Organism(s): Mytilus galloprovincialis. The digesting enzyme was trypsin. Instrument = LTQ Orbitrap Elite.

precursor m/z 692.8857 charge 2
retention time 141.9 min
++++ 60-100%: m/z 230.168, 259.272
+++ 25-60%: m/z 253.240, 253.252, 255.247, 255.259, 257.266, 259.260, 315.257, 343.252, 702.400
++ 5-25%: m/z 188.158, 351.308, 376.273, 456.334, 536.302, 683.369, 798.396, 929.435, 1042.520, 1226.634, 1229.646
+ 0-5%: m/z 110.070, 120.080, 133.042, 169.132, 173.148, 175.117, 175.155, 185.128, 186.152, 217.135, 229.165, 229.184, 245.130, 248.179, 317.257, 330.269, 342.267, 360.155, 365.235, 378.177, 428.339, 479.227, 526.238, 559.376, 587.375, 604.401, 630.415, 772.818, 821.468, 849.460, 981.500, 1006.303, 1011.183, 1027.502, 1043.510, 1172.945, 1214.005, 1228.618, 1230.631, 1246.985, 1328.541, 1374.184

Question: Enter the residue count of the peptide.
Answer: Peptide length = 7 residues.

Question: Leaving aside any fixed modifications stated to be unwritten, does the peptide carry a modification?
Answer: Yes. Modification entry: a TMT 6/10/11-plex tag on the N-terminus, carbamidomethylation on C6 and a TMT 6/10/11-plex tag on K7.

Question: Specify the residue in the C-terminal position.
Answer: K, that is, lysine.

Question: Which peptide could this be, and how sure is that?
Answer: (tmt)-ILMDFC(cam)K(tmt) (0.99)

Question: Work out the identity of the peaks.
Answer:
120.080  imm(F)
133.042  imm(C(cam))
230.168  intact tag
315.257  a1
343.252  b1
360.155  internal-LMD
376.273  y1
428.339  a2
456.334  b2
536.302  y2
559.376  a3
587.375  b3
683.369  y3
702.400  b4
798.396  y4
821.468  a5
849.460  b5
929.435  y5
1042.520  y6

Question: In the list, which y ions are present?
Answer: y1, y2, y3, y4, y5 and y6.

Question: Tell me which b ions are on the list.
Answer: b1, b2, b3, b4 and b5.

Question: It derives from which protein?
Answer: Small subunit ribosomal protein S22 (MGAL_10B065374, A0A8B6G750), residues 341 to 347.

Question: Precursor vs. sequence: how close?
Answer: The calculated value is m/z 692.8903, and the resulting error is -6.6 ppm.